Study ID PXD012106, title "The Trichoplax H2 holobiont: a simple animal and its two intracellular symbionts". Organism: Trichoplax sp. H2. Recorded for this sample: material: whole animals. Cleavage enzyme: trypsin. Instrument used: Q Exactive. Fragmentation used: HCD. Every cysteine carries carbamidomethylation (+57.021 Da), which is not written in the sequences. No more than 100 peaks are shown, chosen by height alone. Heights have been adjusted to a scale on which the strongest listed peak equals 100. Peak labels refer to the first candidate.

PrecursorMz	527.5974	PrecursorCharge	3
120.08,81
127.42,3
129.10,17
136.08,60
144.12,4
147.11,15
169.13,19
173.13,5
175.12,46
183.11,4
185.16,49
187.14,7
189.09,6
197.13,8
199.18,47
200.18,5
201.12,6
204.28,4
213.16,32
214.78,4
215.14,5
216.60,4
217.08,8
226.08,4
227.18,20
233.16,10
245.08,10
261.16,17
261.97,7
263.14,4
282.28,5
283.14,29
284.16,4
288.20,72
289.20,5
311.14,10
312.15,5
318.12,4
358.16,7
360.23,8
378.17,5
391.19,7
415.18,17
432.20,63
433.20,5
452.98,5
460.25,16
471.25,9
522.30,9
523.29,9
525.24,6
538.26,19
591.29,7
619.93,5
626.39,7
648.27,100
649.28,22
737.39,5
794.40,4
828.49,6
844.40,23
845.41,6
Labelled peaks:
ion	m/z
Imm-F	120.08
Imm-Y	136.08
int(PV-CO)	169.13
y1	175.12
a2	185.16
int(SE-CO)	189.09
int(PV)	197.13
b2	213.16
y3²⁺	216.60
int(SE)	217.08
int(LF-CO)	233.16
int(LF)	261.16
int(YV)	263.14
int(FY-CO)	283.14
int(FY)	311.14
int(VDP)	312.15
y2-NH3	318.12
b3	360.23
int(YVD)	378.17
y3-NH3	415.18
y3	432.20
y3 M+1	433.20
b4	523.29
int(FYVD)	525.24
y5	648.27
y5 M+1	649.28
b6	737.39
y7	844.40
y7 M+1	845.41
Top candidate: VLFYVDPVSEPCR - 0.99
Molecular formula: C72H109N17O21S
Calculated monoisotopic mass: 1579.7705 Da
Error: -0.1 ppm
Intensity explained: 65%
Bonds covered: 7 of 12
From protein: glutathione transferase (TRIADDRAFT_38086, B3S535)
Location: 4-16
Order taken from the database: V1-L2, V5-D6, P7-V8, S9-E10, P11-C12